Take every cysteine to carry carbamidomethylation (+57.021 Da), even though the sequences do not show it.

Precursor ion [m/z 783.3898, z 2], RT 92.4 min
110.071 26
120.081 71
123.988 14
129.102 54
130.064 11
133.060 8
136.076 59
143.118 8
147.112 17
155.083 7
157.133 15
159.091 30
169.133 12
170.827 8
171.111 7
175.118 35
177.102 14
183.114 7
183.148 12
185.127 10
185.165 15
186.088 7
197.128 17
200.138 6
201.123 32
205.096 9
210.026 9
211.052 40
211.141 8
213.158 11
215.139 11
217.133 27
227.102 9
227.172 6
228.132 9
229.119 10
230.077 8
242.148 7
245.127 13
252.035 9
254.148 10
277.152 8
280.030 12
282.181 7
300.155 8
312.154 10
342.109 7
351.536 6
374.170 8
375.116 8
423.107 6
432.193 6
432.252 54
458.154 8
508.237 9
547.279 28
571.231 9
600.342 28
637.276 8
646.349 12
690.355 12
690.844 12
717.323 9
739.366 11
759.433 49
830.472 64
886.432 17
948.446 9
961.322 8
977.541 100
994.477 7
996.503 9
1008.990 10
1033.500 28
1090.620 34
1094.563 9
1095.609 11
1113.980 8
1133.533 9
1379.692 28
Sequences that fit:
- GSDDTLFALVDGTVR [0.90]
PTMs: none
Elemental formula: C67H108N18O25
Monoisotopic mass: 1564.7733 Da
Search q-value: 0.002
Neutral mass: 1564.765 Da
Stretches of unproven order: G1-D4, G12-V14
Fragment annotation: y1 at 175.118 | y4 at 432.252 | y5 at 547.279 | y6 at 646.349 | y7 at 759.433 | y8 at 830.472 | y9 at 977.541 | y10 at 1090.620 | b4 at 375.116 | b5-H2O at 458.154 | b6-H2O at 571.231 | F immonium at 120.081

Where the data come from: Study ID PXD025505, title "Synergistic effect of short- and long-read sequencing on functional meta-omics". Sample conditions: organism: human gut metagenome; material: feces; clinical group: healthy; extract: protein fraction from sequential DNA/RNA/protein extraction, in-gel tryptic digest. Cleaved with trypsin. Source instrument: Q Exactive HF.